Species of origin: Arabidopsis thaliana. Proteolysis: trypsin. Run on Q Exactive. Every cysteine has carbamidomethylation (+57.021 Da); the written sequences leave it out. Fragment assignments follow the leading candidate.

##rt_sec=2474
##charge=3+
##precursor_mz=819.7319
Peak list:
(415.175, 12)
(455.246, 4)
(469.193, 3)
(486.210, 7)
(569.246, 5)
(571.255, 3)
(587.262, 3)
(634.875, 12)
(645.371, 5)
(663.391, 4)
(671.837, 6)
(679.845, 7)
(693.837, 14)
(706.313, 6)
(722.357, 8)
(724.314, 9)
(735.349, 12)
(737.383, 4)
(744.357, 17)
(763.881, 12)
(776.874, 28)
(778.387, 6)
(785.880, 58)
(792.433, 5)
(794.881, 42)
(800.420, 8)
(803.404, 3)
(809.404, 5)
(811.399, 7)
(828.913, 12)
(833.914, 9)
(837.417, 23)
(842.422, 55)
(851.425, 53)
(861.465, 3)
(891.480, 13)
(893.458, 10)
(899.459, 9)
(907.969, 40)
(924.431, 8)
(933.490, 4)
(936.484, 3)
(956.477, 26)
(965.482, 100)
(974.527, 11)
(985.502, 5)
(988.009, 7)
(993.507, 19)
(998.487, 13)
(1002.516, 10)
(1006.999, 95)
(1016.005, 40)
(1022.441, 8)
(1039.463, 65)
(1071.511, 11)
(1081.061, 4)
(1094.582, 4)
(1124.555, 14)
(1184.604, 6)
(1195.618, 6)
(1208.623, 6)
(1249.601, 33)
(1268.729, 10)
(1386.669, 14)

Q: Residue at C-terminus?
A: S (serine).

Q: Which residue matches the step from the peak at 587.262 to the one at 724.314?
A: Subtraction gives 137.052, which matches the residue mass of histidine (H) (137.059).

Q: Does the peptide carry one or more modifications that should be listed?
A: Negative.

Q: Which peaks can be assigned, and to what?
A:
415.18  b3
486.21  b4
569.25  b5-H2O
587.26  b5
693.84  b12++
706.31  b6-H2O
724.31  b6
735.35  b13-H2O++
744.36  b13++
785.88  b14-H2O++
794.88  b14++
842.42  b15-H2O++
851.43  b15++
899.46  b16-NH3++
907.97  b16++
924.43  b8
956.48  b17-H2O++
965.48  b17++
1007.00  b18-H2O++
1016.01  b18++
1022.44  b9-NH3
1039.46  b9
1124.56  b20-NH3++
1249.60  b11
1386.67  b12

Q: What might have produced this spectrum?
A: NNWATHLSDPLHTTIIDTFSSS (0.99)

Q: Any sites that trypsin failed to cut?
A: There are none.

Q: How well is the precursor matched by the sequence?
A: Against the calculated m/z of 819.7275, the error is +5.3 ppm.

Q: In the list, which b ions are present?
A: b3, b4, b5, b6, b8, b9, b11, b12, b13, b14, b15, b16, b17 and b18.

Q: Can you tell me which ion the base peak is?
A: For m/z 965.482, the assignment is b17++: the first 17 residues (NNWATHLSDPLHTTIID), charge 2+.